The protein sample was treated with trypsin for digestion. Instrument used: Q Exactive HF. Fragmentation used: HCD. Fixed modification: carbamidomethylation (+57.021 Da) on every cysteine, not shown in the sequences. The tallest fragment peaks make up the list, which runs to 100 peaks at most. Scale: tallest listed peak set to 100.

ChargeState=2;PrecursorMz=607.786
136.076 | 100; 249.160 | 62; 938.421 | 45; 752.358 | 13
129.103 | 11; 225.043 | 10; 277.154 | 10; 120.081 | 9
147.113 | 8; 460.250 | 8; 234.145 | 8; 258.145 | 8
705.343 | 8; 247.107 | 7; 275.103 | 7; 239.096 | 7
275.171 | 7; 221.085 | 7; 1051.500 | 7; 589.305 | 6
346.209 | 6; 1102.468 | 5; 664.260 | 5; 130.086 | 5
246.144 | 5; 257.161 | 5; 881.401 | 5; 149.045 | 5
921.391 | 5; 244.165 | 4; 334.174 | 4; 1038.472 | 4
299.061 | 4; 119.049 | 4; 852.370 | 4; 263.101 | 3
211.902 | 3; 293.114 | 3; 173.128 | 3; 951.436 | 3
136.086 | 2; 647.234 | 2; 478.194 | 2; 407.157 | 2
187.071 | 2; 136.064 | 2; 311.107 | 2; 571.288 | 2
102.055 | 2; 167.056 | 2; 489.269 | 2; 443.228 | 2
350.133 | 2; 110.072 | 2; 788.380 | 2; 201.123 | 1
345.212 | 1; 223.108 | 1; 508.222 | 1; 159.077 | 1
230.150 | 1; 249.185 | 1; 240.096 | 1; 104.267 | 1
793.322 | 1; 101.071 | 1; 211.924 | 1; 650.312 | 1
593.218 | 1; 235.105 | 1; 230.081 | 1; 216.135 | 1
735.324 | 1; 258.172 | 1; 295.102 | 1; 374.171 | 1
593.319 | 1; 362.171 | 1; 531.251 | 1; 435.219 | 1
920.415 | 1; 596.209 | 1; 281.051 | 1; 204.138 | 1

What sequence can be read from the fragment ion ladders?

The precursor's neutral mass is 1213.557 Da, given m/z 607.786 and charge 2+.

The y ions, taken from the C-terminus, build up from water plus a proton (19.018):
y1 147.113: +128.095 = K
y2 275.171: +128.058 = Q
y3 346.209: +71.038 = A
y4 460.250: +114.041 = N
y6 752.358: +292.108 = possibly E + Y
y7 881.401: +129.043 = E
y8 938.421: +57.020 = G
y9 1051.500: +113.079 = L/I
Spacing between the final y ion and MH+: 163.06 = Y

b ladder, read from the N-terminal end, beginning with a proton (1.007):
b2 277.154: +276.147 = possibly L/I + Y
b3 334.174: +57.020 = G

Together the steps give YLGE<292.108>NAQK, with each open stretch written as its mass. I and L are not distinguished.

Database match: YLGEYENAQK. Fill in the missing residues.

292.108 = YE (calculated 292.106)
Total: 1213.562 Da calculated, 1213.557 Da from the precursor.

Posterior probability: 0.99
Interpreted peaks: 101.07: immonium Q | 102.06: immonium E | 129.10: y1-18 | 130.09: y1-17 | 136.08: immonium Y | 147.11: y1 | 159.08: internal GE-28 | 187.07: internal GE | 249.16: a2 | 257.16: y2-18 | 258.15: y2-17 | 275.10: internal EY-18 | 275.17: y2 | 277.15: b2 | 293.11: internal EY | 334.17: b3 | 346.21: y3 | 350.13: internal GEY | 407.16: internal YEN | 443.23: y4-17 | 460.25: y4 | 478.19: internal YENA | 571.29: y5-18 | 735.32: y6-17 | 752.36: y6 | 881.40: y7 | 920.42: y8-18 | 921.39: y8-17 | 938.42: y8 | 1051.50: y9